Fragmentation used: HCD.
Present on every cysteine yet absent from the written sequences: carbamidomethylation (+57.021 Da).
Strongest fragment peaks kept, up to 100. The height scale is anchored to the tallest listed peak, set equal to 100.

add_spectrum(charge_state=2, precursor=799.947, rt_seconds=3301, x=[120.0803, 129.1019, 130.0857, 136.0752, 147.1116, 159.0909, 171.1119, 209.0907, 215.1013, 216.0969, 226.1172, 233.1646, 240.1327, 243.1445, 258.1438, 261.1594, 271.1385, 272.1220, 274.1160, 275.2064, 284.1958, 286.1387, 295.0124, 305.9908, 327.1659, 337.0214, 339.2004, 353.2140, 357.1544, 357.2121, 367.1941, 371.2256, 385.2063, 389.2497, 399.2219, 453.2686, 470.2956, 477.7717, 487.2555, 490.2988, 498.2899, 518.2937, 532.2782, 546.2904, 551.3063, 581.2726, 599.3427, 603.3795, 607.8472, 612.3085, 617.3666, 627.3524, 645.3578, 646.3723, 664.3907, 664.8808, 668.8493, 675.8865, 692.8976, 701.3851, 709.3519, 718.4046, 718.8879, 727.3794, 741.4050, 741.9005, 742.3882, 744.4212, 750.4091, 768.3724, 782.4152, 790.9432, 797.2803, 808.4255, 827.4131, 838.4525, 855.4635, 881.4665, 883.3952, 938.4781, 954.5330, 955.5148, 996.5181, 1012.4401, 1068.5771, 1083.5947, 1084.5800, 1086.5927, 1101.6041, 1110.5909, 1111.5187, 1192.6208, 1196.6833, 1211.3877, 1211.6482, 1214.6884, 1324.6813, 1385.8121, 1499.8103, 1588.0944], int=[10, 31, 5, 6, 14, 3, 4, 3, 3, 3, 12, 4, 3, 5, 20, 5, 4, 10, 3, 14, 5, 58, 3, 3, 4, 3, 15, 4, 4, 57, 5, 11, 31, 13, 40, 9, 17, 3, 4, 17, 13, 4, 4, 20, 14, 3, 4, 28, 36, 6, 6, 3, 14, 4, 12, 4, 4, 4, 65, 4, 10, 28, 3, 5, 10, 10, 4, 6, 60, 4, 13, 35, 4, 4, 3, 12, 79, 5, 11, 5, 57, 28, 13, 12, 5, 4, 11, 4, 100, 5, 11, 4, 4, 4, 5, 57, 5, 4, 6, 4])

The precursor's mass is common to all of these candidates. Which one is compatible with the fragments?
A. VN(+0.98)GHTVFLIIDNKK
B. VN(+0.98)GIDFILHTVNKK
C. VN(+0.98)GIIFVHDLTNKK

The peptide is VN(+0.98)GIIFVHDLTNKK (C). The counts of b and y ions that match are 11 for A, 13 for B and 25 for C.

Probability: 0.99
Fragment annotation: 120.0803: immonium F; 129.1019: y1-H2O; 130.0857: y1-NH3; 147.1116: y1; 171.1119: internal GI; 215.1013: b2; 216.0969: internal TN; 233.1646: internal IF-CO; 243.1445: internal NK; 261.1594: internal IF; 272.1220: b3; 275.2064: y2; 284.1958: internal GII; 286.1387: internal N(+0.98)GI; 357.2121: a4; 367.1941: b4-H2O; 385.2063: b4; 389.2497: y3; 399.2219: internal N(+0.98)GII; 470.2956: a5; 477.7717: y8++; 490.2988: y4; 498.2899: b5; 546.2904: b10-H2O++; 551.3063: y9++; 603.3795: y5; 607.8472: y10++; 617.3666: a6; 627.3524: b6-H2O; 645.3578: b6; 664.3907: y11++; 692.8976: y12++; 701.3851: y6-NH3; 718.4046: y6; 741.4050: y13-H2O++; 741.9005: y13-NH3++; 744.4212: b7; 750.4091: y13++; 790.9432: p-H2O++; 855.4635: y7; 954.5330: y8; 996.5181: b9; 1083.5947: y9-H2O; 1084.5800: y9-NH3; 1101.6041: y9; 1192.6208: b11-H2O; 1196.6833: y10-H2O; 1214.6884: y10; 1324.6813: b12; 1499.8103: y13